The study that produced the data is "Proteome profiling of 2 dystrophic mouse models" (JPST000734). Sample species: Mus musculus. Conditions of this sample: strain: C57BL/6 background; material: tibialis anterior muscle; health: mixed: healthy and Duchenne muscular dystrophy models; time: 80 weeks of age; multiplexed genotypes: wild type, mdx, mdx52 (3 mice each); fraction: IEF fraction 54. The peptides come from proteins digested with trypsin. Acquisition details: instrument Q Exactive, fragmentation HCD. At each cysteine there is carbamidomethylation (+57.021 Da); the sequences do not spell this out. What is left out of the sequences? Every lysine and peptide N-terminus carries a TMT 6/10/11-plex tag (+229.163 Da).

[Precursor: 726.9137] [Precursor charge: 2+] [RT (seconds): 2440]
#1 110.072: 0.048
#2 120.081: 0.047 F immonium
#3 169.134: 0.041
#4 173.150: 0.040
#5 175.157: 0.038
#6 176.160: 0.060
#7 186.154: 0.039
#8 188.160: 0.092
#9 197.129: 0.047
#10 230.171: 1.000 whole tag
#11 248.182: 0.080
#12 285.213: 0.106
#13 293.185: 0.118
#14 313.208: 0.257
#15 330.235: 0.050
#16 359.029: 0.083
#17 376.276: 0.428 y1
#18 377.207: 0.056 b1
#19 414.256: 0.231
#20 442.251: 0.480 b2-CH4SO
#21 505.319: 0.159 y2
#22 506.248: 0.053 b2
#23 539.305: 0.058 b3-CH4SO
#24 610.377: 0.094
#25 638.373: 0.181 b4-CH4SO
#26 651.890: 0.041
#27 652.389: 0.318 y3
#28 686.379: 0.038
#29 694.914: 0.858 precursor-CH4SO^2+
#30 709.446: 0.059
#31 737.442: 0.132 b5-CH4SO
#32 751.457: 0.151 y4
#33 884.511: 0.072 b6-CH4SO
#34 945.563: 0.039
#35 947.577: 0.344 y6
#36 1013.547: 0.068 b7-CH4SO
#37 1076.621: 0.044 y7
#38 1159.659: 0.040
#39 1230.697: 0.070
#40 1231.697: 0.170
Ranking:
1) M(ox)EPVVFEK (confident, 99%)
Mods: oxidation on M1
Molecular formula: C61[13C]8H111N11[15N]2O18S
Mass error: +2.0 ppm
Share of listed intensity explained: 70%
Protein match: Stromal membrane-associated protein 2 (Smap2, Q7TN29)
Species: Mus musculus
Neutral mass: 1451.813 Da